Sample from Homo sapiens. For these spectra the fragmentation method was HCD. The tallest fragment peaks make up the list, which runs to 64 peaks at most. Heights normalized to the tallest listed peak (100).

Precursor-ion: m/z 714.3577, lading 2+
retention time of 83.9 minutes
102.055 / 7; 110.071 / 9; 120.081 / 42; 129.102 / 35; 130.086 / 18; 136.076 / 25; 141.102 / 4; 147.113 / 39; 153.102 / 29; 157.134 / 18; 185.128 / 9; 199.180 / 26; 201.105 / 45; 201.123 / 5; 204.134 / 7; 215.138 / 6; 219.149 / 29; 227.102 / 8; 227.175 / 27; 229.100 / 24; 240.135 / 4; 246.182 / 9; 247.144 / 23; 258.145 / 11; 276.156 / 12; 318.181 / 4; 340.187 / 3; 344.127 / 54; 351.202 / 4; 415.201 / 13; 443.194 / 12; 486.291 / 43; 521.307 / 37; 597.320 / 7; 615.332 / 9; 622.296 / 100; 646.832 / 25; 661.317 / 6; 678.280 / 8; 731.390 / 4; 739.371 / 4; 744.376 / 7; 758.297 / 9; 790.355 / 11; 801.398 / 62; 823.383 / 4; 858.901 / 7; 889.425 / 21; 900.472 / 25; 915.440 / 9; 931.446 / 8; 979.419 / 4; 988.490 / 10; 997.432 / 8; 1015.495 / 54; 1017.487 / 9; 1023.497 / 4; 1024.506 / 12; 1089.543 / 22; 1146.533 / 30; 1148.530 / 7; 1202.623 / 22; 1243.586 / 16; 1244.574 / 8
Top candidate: LAPMDVGEEPLEK
Posterior probability: 99%
Could also be: none close
PTMs: none
Elemental formula: C62H102N14O22S
Monoisotopic mass: 1426.7014 Da
Precursor mass error: -0.4 ppm
Explained intensity: 49%
Backbone bonds with an ion: 10 of 12
Protein: Ectonucleotide pyrophosphatase/phosphodiesterase family member 1 (ENPP1, P22413)
Residues: 50-62
Species: Homo sapiens
Precursor neutral mass: 1426.701 Da
Peak labels:
147.113	y(1)
276.156	y(2)
486.291	y(4)
615.332	y(5)
744.376	y(6)
801.398	y(7)
900.472	y(8)
1015.495	y(9)
1146.533	y(10)
1243.586	y(11)
622.296	y(11)(2+)
185.128	b(2)
129.102	y(1)-H2O
130.086	y(1)-NH3
258.145	y(2)-H2O
597.320	y(5)-H2O
157.134	a(2)
340.187	int(EPL)
344.127	int(PMD)
443.194	int(PMDV)
102.055	imm. E